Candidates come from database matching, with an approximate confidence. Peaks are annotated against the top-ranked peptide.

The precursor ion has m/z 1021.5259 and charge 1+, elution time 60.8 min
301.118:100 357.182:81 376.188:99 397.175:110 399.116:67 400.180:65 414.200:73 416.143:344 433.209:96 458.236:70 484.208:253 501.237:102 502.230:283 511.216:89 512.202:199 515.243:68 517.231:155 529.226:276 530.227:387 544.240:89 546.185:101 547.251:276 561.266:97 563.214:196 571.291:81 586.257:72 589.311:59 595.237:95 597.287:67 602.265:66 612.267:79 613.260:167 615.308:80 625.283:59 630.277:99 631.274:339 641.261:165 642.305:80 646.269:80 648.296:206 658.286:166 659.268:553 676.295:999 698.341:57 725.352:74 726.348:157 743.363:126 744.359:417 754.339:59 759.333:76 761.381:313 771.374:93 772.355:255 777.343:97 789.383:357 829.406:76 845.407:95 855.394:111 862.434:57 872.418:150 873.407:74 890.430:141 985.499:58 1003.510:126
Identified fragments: [(301.118, "int GNE"), (357.182, "int NEL"), (376.188, "b3"), (400.180, "int LDGN"), (414.200, "int GNEL"), (416.143, "int DGNE"), (433.209, "b4"), (530.227, "b5-NH3"), (547.251, "b5"), (589.311, "y5"), (648.296, "a6"), (658.286, "b6-H2O"), (659.268, "b6-NH3"), (676.295, "b6"), (743.363, "y7-H2O"), (761.381, "y7"), (771.374, "b7-H2O"), (772.355, "b7-NH3"), (789.383, "b7"), (862.434, "a8"), (872.418, "b8-H2O"), (873.407, "b8-NH3"), (890.430, "b8"), (1003.510, "parent-H2O")]
Match: FLDGNELTL
Probability: 0.98
Modified residues: none | Monoisotopic mass: 1020.5128 Da | Matched intensity: 51% | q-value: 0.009 | Neutral mass: 1020.519 Da | Order not fixed by the main ion series: F1-L2

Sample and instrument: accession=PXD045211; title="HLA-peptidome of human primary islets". The material is from Homo sapiens. Sample conditions: material: pancreatic islets; clinical group: non-diabetic donor; treatment: none (untreated); extract: HLA class I-bound peptides (W6/32 immunoprecipitation). No digest: the peptides were measured without adding a protease. Note that the instrument was timsTOF SCP.